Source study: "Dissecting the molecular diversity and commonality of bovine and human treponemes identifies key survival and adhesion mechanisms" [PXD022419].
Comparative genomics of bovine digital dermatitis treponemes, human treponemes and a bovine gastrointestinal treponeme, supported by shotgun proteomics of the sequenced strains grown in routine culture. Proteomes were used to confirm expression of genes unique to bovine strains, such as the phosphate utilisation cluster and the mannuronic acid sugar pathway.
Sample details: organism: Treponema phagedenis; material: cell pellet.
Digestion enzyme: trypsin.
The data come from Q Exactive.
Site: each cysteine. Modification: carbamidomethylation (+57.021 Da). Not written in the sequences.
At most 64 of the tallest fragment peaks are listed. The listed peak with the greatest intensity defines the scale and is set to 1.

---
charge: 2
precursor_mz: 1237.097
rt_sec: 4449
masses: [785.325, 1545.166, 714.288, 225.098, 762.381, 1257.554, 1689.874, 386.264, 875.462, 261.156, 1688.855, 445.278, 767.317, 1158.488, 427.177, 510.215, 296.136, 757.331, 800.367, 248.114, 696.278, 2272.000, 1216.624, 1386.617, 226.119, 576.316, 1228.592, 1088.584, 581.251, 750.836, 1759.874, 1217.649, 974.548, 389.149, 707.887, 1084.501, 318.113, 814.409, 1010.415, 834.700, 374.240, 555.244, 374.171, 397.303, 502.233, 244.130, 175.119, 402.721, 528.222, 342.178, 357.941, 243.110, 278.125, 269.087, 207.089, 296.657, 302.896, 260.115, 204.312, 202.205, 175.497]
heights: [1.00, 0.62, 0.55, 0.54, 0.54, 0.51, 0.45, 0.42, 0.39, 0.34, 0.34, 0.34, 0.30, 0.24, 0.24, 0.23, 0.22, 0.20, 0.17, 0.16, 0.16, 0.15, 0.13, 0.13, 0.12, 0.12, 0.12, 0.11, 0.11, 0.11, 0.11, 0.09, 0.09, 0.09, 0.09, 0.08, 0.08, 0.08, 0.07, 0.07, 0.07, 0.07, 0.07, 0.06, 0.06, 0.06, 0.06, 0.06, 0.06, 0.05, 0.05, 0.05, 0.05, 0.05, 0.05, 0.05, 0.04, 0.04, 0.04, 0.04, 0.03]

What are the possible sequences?
1) HSAMTADAPEFVQNVLGEMALNK (confident)

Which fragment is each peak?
{"b2-H2O": 207.089, "b2": 225.098, "internal QN": 243.110, "y2-NH3": 244.130, "y2": 261.156, "b3-H2O": 278.125, "b3": 296.136, "internal GEM": 318.113, "internal VQN": 342.178, "internal PEF": 374.171, "y3": 374.240, "internal GEMA": 389.149, "b4": 427.177, "y4": 445.278, "b5-H2O": 510.215, "b5": 528.222, "y5": 576.316, "b6-H2O": 581.251, "b7-H2O": 696.278, "b7": 714.288, "a8": 757.331, "y7": 762.381, "b8-H2O": 767.317, "b8": 785.325, "y8": 875.462, "y9": 974.548, "y10": 1088.584, "b11": 1158.488, "y11": 1216.624, "prec-NH3(2+)": 1228.592, "b12": 1257.554, "y15": 1688.855}